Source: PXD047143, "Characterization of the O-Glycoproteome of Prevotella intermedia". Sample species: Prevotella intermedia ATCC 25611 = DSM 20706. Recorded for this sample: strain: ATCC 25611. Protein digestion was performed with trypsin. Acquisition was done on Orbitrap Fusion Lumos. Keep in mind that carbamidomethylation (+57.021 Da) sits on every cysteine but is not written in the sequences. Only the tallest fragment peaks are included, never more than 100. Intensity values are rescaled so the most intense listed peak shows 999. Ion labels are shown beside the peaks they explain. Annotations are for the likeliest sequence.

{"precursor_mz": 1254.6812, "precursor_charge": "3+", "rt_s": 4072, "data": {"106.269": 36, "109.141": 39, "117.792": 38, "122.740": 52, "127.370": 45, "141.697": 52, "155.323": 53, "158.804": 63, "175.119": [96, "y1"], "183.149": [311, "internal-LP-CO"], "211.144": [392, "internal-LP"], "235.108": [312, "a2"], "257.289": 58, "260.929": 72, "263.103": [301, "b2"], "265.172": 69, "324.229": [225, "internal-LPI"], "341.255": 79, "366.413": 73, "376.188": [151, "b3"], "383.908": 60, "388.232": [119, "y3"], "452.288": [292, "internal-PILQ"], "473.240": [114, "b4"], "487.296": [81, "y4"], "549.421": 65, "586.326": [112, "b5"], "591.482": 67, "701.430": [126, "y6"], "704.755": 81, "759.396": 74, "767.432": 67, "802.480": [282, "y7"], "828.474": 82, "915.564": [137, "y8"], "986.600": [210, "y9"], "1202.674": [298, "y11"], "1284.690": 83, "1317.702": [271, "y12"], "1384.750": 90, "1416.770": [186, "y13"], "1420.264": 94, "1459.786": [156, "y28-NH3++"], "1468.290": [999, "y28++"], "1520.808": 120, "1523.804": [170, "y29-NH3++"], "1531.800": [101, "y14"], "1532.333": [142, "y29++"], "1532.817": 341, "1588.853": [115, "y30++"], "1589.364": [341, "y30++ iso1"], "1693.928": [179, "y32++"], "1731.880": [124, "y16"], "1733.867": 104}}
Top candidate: DFLPILQPAAESGRPLLVIAEDVDSEALTTLVVNR - 99%
PTMs: none; Elemental formula: C168H277N43O54; Calculated mass: 3761.0251 Da; Error: -0.9 ppm; Observed mass: 3761.022 Da; Order taken from the database: D1-F2, P8-I19, A20-E21, S25-E26, T30-L31, V33-N34